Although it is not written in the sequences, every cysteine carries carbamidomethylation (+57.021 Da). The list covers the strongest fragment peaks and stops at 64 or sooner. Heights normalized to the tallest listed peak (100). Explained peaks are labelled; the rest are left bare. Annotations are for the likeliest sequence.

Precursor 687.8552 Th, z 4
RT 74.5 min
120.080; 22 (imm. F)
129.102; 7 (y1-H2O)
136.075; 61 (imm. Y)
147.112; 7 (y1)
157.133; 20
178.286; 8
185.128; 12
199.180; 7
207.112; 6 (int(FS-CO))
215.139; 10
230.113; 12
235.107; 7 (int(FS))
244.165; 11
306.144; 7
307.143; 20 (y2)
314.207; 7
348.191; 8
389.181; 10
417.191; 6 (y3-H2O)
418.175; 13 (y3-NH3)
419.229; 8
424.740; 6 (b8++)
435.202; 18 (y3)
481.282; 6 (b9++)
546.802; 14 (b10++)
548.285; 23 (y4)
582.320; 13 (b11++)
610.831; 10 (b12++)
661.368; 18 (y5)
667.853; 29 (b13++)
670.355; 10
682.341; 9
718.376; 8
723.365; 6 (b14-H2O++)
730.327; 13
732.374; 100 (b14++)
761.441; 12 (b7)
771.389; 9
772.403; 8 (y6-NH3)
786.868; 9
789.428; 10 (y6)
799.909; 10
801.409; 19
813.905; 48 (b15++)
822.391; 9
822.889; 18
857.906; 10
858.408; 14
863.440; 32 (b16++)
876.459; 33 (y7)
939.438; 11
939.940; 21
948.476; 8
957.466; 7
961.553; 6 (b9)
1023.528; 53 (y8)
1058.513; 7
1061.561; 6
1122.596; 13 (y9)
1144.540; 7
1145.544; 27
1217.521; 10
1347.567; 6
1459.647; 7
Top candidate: GRTPLHVSIMAGNEYVFSQLLQCK
Estimated probability: 0.99
Runners-up: none
Molecular formula: C121H194N34O35S2 | Error: +1.1 ppm | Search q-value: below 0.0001 | From protein: Rabankyrin-5 (ANKFY1, Q9P2R3) | Location: 367-390 | Organism: Homo sapiens | Precursor neutral mass: 2747.392 Da | Stretches of unproven order: G1-V7

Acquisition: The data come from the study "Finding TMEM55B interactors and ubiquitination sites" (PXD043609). The biological material was derived from Homo sapiens. The digest was prepared with trypsin. How were the spectra acquired? On Orbitrap Fusion Lumos, using HCD.